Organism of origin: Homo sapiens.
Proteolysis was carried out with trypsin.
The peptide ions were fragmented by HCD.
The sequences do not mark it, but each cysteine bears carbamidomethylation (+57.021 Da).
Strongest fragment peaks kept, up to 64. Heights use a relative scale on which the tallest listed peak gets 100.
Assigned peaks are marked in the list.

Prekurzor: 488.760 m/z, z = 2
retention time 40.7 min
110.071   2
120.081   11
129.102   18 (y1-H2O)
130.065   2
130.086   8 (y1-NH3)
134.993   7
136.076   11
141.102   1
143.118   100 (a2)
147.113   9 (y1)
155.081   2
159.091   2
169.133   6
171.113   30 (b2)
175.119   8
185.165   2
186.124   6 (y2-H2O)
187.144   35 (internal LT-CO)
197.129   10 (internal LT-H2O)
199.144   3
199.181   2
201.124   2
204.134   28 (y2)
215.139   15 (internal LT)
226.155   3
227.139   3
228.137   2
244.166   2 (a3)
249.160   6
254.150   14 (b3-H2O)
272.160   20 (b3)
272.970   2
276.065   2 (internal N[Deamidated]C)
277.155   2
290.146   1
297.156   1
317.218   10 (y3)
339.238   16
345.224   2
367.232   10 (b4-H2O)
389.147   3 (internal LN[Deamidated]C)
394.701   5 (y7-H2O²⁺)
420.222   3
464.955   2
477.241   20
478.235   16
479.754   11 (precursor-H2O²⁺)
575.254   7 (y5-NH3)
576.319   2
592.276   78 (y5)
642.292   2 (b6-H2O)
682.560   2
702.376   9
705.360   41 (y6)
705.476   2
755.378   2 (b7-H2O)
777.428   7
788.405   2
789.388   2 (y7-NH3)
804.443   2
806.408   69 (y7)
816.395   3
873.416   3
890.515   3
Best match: GLTLN[Deamidated]CLGK
Confidence in the match: 99%
PTMs: deamidation on N5
Elemental formula: C41H73N11O14S
Intensity explained: 75%
Backbone bonds with an ion: 6 of 8